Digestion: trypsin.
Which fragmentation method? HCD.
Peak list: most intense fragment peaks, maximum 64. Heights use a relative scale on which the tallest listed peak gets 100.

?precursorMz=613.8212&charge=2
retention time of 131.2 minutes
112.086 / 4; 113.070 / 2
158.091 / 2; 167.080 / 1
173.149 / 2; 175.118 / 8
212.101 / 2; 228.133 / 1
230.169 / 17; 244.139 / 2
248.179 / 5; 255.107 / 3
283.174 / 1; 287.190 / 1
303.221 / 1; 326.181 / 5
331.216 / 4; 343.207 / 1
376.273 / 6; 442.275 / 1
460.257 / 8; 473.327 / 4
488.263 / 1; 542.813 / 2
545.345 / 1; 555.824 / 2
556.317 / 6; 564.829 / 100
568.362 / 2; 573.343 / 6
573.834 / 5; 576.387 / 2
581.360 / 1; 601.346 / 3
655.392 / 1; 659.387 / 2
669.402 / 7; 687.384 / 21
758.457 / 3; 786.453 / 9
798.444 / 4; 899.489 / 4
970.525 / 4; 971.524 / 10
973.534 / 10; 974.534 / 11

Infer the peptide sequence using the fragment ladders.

Precursor m/z 613.8212, charge 2+, neutral mass 1225.628 Da.

The b-ion series, read from the N-terminus, with a start of 1.007 (one proton):
b1 331.216: +330.209 = T with the terminal +229.16
b2 460.257: +129.041 = E
b3 573.343: +113.086 = L/I
b4 687.384: +114.041 = N
b5 786.453: +99.069 = V
Interval from the last b ion to the full peptide (MH+ less H2O): 422.17 = a gap (residues unknown)

Combined: (+229.16)-TELNV[422.17]. These steps give only the mass of each gap. Each L may be isoleucine.

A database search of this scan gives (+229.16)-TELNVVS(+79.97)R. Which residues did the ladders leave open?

VS(+79.97)R weighs 422.168, for the gap of 422.17.
Whole peptide: calculated 1225.627 Da, measured 1225.628.

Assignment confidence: confident
Marked peaks:
* 564.829 = precursor-H3PO4²⁺
* 687.384 = b4
* 230.169 = whole tag
* 786.453 = b5
* 460.257 = b2
* 175.118 = y1
* 669.402 = y6-H3PO4
* 556.317 = y5-H3PO4
* 573.343 = b3
* 798.444 = y7-H3PO4
* 112.086 = imm. R-NH3
* 331.216 = b1
* 758.457 = a5
* 158.091 = y1-NH3
* 659.387 = a4
* 244.139 = y2-H3PO4
* 343.207 = y3-H3PO4
* 303.221 = a1
* 442.275 = y4-H3PO4
* 545.345 = a3
* 228.133 = internal LN